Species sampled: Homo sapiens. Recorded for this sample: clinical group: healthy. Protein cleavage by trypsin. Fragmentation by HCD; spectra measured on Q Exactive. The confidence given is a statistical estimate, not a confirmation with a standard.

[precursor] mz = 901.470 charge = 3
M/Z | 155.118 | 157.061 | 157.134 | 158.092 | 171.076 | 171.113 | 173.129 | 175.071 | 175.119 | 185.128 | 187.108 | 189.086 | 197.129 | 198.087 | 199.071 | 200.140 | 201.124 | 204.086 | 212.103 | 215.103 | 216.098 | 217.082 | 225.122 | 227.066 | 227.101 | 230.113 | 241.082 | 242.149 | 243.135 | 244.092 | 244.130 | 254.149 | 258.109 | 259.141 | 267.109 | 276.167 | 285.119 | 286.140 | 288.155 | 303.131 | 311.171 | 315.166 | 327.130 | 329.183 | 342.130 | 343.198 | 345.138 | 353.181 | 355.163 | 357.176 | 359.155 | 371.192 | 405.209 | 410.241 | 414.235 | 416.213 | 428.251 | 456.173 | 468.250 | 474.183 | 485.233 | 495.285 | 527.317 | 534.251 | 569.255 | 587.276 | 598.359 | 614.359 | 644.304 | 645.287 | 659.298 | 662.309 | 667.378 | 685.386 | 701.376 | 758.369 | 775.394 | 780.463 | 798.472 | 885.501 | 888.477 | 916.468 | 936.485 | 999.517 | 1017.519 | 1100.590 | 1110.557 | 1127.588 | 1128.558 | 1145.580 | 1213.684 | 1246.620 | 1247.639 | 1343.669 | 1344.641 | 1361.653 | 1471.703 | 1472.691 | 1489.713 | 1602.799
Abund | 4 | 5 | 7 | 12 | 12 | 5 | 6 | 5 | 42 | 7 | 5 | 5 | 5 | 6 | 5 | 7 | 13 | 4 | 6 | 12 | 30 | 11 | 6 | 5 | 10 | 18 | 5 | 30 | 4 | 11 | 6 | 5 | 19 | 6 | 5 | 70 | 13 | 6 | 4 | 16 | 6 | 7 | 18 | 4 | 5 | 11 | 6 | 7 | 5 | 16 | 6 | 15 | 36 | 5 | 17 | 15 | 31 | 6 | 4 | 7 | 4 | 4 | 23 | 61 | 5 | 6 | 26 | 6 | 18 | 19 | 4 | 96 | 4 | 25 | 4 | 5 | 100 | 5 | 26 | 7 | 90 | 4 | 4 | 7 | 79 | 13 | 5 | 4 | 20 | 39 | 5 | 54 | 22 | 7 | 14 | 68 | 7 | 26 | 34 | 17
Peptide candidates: {"LAKDVASLSSQLQDTQELLQEETR": 0.99}
Elemental formula: C113H192N32O44; Protein's organism: Homo sapiens; Order taken from the database: L1-A2, K3-D4, S10-Q11
What each peak is:
* 157.06 = internal SS-H2O
* 157.13 = a2
* 158.09 = y1-NH3
* 171.11 = internal VA
* 173.13 = internal SL-CO
* 175.07 = internal SS
* 175.12 = y1
* 185.13 = b2
* 187.11 = internal DV-CO
* 189.09 = internal DT-CO
* 198.09 = internal SQ-H2O
* 199.07 = internal DT-H2O
* 200.14 = internal AK
* 201.12 = internal SL
* 212.10 = internal TQ-H2O
* 215.10 = internal DV
* 216.10 = internal SQ
* 217.08 = internal DT
* 225.12 = internal EL-H2O
* 230.11 = internal TQ
* 242.15 = internal QL
* 243.14 = internal EL
* 244.09 = internal QD
* 244.13 = internal KD
* 258.11 = internal QE
* 259.14 = y2-NH3
* 276.17 = y2
* 285.12 = internal SSQ-H2O
* 286.14 = internal DVA
* 288.16 = internal SLS
* 303.13 = internal SSQ
* 311.17 = internal SQL-H2O
* 315.17 = internal AKD
* 327.13 = internal QDT-H2O
* 329.18 = internal SQL
* 343.20 = b7²⁺
* 345.14 = internal QDT
* 353.18 = internal QEL-H2O
* 357.18 = internal LQD
* 359.16 = internal TQE
* 371.19 = internal QEL
* 405.21 = y3
* 410.24 = b4-H2O
* 414.24 = internal AKDV
* 416.21 = internal LSSQ
* 428.25 = b4
* 474.18 = internal DTQE
* 485.23 = internal QLQD
* 527.32 = b5
* 534.25 = y4
* 598.36 = b6
* 644.30 = y5-H2O
* 645.29 = y5-NH3
* 662.31 = y5
* 667.38 = b7-H2O
* 685.39 = b7
* 758.37 = y6-NH3
* 775.39 = y6
* 780.46 = b8-H2O
* 798.47 = b8
* 885.50 = b9
* 888.48 = y7
* 999.52 = y8-H2O
* 1017.52 = y8
* 1100.59 = b11
* 1128.56 = y9-NH3
* 1145.58 = y9
* 1213.68 = b12
* 1246.62 = y10
* 1361.65 = y11
* 1471.70 = y12-H2O
* 1472.69 = y12-NH3
* 1489.71 = y12
* 1602.80 = y13